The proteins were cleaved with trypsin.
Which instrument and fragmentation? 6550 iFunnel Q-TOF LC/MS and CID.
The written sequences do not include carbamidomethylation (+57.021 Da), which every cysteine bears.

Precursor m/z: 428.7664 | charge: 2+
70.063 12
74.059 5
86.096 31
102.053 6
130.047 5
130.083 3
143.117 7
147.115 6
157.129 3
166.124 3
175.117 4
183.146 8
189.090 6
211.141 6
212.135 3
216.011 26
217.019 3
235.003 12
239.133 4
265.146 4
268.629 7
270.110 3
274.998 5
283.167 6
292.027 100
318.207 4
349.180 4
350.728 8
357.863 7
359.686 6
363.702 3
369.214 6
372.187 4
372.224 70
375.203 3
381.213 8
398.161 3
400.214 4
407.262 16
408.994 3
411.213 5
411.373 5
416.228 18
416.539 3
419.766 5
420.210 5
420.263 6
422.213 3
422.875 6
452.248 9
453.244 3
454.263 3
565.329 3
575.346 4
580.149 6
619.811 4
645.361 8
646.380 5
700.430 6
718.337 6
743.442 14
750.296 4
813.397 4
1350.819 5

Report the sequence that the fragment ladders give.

Given a precursor m/z of 428.7664 and a charge of 2+, the neutral mass equals 855.518 Da.

y ions, from the C-terminus, starting at water plus a proton (19.018):
y1 147.115: +128.097 = K
y2 318.207: +171.092 = K(+43.01)
y 575.346: +257.139 = a mass that would fit E + K, or R + T
y 646.380: +71.034 = A
y 743.442: +97.062 = P
Last y ion to whole peptide (MH+): 113.08 = L/I

Series: b; read from: N-terminus; start: a proton (1.007):
b2 211.141: +210.134 = a mass that would fit L/I + P
b4 369.214: +158.073 = a mass that would fit A + S, or G + T

From b 369.214, y 575.346 and the neutral mass: 87.03 = S
From b 369.214, y 318.207 and the neutral mass: 170.11 = a mass that would fit A + V, or G + L/I

Sequence with mass gaps: LPAS{170.11}K(+43.01)K. L is written for L/I.

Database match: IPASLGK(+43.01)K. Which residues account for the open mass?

Gap 170.11 -> LG (170.106)
The whole peptide comes to 855.518 Da, against 855.518 measured.

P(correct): 85%
Marked peaks:
372.224  y7(2+)
86.096  imm(L/I)
743.442  y7
70.063  imm(P)
183.146  a2
147.115  y1
211.141  b2
369.214  b4
419.766  prec-H2O(2+)
646.380  y6
318.207  y2
575.346  y5